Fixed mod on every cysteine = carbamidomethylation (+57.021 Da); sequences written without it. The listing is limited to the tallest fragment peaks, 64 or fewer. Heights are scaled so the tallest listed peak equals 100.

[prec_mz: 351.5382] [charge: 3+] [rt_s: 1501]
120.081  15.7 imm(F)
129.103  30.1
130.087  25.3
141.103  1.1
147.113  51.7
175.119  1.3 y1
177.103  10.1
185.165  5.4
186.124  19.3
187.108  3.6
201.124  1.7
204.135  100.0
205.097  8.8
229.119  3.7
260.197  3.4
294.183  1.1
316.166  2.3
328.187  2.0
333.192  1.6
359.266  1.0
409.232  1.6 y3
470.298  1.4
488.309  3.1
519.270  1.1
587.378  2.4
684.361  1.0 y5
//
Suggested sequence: VVAVFQPHR (very likely)
Precursor mass error: +0.1 ppm; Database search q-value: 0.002; Neutral mass: 1051.593 Da

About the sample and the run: Derived from Moorella thermoacetica ATCC 39073. Sample details: strain: ATCC 39073. Proteolysis was carried out with trypsin. Peptides were fragmented with HCD and the spectra were recorded on Orbitrap Fusion Lumos.